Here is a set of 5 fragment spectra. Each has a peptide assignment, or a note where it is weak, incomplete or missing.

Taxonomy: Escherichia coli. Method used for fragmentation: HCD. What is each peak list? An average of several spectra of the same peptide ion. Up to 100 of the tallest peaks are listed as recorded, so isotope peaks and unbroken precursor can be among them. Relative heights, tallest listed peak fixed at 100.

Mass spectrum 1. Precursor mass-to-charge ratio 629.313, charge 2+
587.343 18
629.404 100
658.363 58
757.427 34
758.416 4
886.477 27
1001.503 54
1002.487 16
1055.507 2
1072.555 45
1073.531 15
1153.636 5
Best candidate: NAADEVAQGNLR
Reliability: very high
Peak labels: y5 (587.343); y6 (658.363); y7 (757.427); y8 (886.477); y9 (1001.503); y10-NH3 (1055.507); y10 (1072.555)

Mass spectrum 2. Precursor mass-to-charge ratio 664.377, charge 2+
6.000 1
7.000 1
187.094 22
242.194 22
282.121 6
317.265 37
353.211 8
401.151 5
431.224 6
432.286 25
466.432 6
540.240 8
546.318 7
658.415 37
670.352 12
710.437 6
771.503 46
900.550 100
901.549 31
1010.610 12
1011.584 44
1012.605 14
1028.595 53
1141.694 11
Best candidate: N[Deamidated]ALQELIIDGIK
Reliability: high
Peak labels: b5-NH3 (540.240); y6 (658.415); b6 (670.352); y7 (771.503); y8 (900.550); y8 13C (901.549); y9-H2O (1010.610); y9-NH3 (1011.584); y9-NH3 13C (1012.605); y9 (1028.595); y10 (1141.694)

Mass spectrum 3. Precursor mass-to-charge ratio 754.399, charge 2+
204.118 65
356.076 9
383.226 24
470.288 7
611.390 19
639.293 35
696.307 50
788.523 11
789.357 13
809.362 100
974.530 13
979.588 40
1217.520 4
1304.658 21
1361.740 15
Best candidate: Q[Gln->pyro-Glu]ATAFHGIPAVDLGK
Reliability: low
Peak labels: b6 (639.293); b7 (696.307); b13 (1304.658)

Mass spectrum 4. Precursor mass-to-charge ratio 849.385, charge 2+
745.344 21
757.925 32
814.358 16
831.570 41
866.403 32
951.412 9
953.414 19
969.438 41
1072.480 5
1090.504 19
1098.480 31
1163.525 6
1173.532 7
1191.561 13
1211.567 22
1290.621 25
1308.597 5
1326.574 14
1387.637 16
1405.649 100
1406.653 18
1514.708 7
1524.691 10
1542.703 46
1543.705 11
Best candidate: KNEDIEHSHTVDHH
Reliability: very high
Peak labels: y6 (745.344); y7-H2O (814.358); b7 (866.403); y8 (969.438); b9-H2O (1072.480); b9 (1090.504); y9 (1098.480); b10-H2O (1173.532); b10 (1191.561); y10 (1211.567); b11 (1290.621); y11-H2O (1308.597); b12-H2O (1387.637); b12 (1405.649); b12 13C (1406.653); a13 (1514.708); b13-H2O (1524.691); b13 (1542.703); b13 13C (1543.705)

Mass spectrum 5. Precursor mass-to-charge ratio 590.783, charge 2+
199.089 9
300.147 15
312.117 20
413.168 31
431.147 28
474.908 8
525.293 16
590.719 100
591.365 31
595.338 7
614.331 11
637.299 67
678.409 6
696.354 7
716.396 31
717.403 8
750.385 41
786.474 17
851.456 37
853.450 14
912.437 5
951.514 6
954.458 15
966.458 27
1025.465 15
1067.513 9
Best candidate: [Acetyl]-ATDTLTHATAH
Reliability: very high
Peak labels: b3-H2O (312.117); b4-H2O (413.168); y6 (637.299); y7 (750.385); y8 (851.456); b9 (954.458); y9 (966.458); b10 (1025.465); y10 (1067.513)